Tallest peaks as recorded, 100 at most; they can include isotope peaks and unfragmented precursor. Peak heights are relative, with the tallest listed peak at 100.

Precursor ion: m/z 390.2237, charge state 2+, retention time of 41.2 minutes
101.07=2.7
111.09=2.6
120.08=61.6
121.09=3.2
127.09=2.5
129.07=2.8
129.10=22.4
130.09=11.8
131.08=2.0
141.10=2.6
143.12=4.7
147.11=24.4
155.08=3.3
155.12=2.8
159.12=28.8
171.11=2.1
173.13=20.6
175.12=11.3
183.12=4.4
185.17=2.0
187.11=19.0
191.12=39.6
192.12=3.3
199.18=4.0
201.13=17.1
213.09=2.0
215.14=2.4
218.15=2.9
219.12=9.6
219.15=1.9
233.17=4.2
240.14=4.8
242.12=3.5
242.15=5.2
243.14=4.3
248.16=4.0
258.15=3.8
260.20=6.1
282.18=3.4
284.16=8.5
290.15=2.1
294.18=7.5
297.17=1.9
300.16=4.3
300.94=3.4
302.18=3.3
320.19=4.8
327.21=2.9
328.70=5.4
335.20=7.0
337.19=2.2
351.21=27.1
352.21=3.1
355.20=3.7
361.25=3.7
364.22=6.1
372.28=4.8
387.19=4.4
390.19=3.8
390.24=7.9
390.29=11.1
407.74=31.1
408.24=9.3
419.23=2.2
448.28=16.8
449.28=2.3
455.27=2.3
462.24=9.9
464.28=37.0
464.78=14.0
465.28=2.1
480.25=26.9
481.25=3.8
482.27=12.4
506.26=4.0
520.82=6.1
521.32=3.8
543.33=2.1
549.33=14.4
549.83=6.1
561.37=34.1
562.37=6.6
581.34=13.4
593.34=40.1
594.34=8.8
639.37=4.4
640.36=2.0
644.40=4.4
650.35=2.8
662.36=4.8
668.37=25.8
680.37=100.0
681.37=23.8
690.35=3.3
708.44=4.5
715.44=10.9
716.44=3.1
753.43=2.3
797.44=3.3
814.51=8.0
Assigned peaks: y1+ +K at 147.11, y2+ +F at 294.18, y3+ +G at 351.21, y4+ +E at 480.25, y5+ +I at 593.34, y5++ at 297.17, y6+ +S at 680.37, b2+ +VS at 187.11, y1-H2O+ at 129.10, y1-NH3+ at 130.09, y4-H2O+ at 462.24, y6-H2O+ at 662.36, b3-H2O+ at 282.18, a2+ at 159.12, int. SI-CO at 173.13, int. SI-H2O at 183.12, int. SI at 201.13, int. IE-CO at 215.14, int. IE at 243.14, int. IEG at 300.16, int. SIEG at 387.19, imm F at 120.08, imm F isotope at 121.09, y3+ isotope at 352.21, y4+ isotope at 481.25, y5+ isotope at 594.34, y6+ isotope at 681.37
Top candidate: VSIEGFK (confident, 99%)
Chemical formula: C36H58N8O11 | Calculated monoisotopic mass: 778.4225 Da | Error: +13.3 ppm | Share of listed intensity explained: 49% | Bond coverage: 6 of 6 | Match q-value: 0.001 | Protein match: L-lactate dehydrogenase (RAK27_01340, A0AAW9JLM7) | Position in protein: 193-199 | Organism: Carnobacterium maltaromaticum | Residues whose order the peaks leave open: none
Probable second peptide in the scan: AFISTIK [z=2] - b2+ at 219.12, y2+ at 260.20, y3+ at 361.25, b4+ at 419.23, y4+ at 448.28, y5+ at 561.37, y6+ at 708.44

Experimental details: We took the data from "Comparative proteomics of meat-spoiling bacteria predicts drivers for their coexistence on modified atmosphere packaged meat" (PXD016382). Sample details: material: bacterial cells; medium: meat simulation medium; time: exponential growth phase. Enzyme: trypsin. MS/MS on Q Exactive HF-X, fragmentation by HCD.